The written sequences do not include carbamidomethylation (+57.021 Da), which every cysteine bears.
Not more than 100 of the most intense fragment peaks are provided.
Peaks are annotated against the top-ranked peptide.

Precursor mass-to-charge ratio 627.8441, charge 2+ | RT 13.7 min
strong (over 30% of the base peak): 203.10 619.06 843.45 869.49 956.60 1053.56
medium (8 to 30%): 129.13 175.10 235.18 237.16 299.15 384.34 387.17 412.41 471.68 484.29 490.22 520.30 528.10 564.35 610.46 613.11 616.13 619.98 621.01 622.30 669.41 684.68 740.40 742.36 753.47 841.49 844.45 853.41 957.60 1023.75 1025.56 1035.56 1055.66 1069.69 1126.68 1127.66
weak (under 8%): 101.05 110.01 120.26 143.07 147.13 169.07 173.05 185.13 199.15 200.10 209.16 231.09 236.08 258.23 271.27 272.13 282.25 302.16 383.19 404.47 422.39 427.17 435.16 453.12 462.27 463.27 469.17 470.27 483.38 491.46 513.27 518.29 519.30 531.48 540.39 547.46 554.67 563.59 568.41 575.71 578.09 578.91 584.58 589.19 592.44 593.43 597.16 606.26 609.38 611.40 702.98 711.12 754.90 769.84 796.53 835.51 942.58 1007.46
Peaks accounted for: 619.06 (precursor-H2O++); 843.45 (y7); 956.60 (y8); 1126.68 (y10); 613.11 (y5); 299.15 (b3); 844.45 (y7 isotope); 957.60 (y8 isotope); 753.47 (b7-H2O); 1127.66 (y10 isotope); 742.36 (y6); 384.34 (a4); 484.29 (y4); 175.10 (y1); 412.41 (b4); 1069.69 (y9); 110.01 (H immonium); 282.25 (b3-NH3); 513.27 (b5); 258.23 (y2-H2O); 101.05 (a1); 271.27 (a3); 169.07 (b2-NH3)
Candidate: KGIITEEHATR
Reliability: 0.99
PTMs: none
Elemental formula: C53H91N17O18
Calculated mass: 1253.6728 Da
Precursor mass error: +0.7 ppm
Explained intensity: 31%
Organism: Toxoplasma gondii
Observed mass: 1253.674 Da
Residues the ladder does not order: H8-T10

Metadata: The biological material was derived from Toxoplasma gondii. Digestion enzyme: trypsin. The data come from Orbitrap Eclipse. The fragment scans are low resolution (about ±0.5 m/z).